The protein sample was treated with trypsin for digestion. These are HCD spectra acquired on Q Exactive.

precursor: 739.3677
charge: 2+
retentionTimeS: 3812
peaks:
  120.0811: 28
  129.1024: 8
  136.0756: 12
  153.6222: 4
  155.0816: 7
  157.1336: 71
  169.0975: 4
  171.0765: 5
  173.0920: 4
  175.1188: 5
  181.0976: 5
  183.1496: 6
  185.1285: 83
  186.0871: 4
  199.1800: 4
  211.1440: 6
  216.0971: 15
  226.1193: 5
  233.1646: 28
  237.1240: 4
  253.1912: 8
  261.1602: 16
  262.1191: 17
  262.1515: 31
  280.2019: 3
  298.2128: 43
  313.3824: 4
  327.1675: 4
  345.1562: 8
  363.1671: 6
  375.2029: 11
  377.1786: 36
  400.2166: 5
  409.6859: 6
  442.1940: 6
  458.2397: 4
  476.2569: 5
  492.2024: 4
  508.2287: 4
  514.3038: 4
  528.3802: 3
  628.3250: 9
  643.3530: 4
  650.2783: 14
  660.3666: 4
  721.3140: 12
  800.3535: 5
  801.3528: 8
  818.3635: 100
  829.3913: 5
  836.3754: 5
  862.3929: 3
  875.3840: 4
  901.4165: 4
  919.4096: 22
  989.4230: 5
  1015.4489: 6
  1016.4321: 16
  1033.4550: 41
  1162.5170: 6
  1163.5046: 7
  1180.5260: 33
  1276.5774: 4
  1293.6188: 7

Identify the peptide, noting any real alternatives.
1. AILFNTPAGTDDRS, 0.99

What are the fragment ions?
120.0811 imm F, 157.1336 a2, 169.0975 internal PA, 185.1285 b2, 216.0971 internal NT, 226.1193 internal PAG, 233.1646 internal LF-CO, 261.1602 internal LF, 262.1191 internal FN, 262.1515 y2, 280.2019 b3-H2O, 298.2128 b3, 327.1675 internal TPAG, 345.1562 internal FNT-H2O, 363.1671 internal FNT, 375.2029 internal LFN, 377.1786 y3, 409.6859 y8++, 442.1940 internal PAGTD, 492.2024 y4, 508.2287 y10-H2O++, 650.2783 y6, 660.3666 b6, 721.3140 y7, 800.3535 y8-H2O, 818.3635 y8, 919.4096 y9, 1015.4489 y10-H2O, 1016.4321 y10-NH3, 1033.4550 y10, 1162.5170 y11-H2O, 1163.5046 y11-NH3, 1180.5260 y11, 1276.5774 y12-NH3, 1293.6188 y12

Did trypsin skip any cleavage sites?
1, C-terminal to R13.

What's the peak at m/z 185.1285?
m/z 185.1285: b2, the first 2 residues (AI), charge 1+.

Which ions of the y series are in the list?
y2, y3, y4, y6, y7, y8, y9, y10, y11 and y12.